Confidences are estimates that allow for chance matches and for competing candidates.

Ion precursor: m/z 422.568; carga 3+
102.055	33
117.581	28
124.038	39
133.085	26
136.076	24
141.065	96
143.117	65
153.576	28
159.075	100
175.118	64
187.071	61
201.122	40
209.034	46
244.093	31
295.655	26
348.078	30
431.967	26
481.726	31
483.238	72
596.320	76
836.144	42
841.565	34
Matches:
1. GEGLLSLLGNHR - 90%
Intensity explained: 43%
Backbone bonds with an ion: 5 of 11
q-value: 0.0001
From protein: Alpha,alpha-trehalose-phosphate synthase (UDP-forming) (NITMOv2_2494, A0A0K2GE99)
Order not shown by the fragments: G1-E2, L4-L7, G9-H11
Ions assigned:
102.055	33 = imm. E
117.581	28 = none
124.038	39 = none
133.085	26 = none
136.076	24 = none
141.065	96 = none
143.117	65 = none
153.576	28 = none
159.075	100 = a2
175.118	64 = y1
187.071	61 = b2
201.122	40 = none
209.034	46 = none
244.093	31 = b3
295.655	26 = none
348.078	30 = none
431.967	26 = none
481.726	31 = none
483.238	72 = y4
596.320	76 = y5
836.144	42 = none
841.565	34 = none

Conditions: The sample was obtained from Nitrospira moscoviensis. Sample details: run type: fraction series; strain: M-1; genome: NZ_CP011801.1; material: cells; medium: NOB mineral salts medium with nitrite; setting: membrane bioreactor, steady state; extract: soluble protein fraction, high pH reversed-phase fractionated; fraction: high pH fraction 7. Proteolysis: trypsin. The peptides were measured on Q Exactive.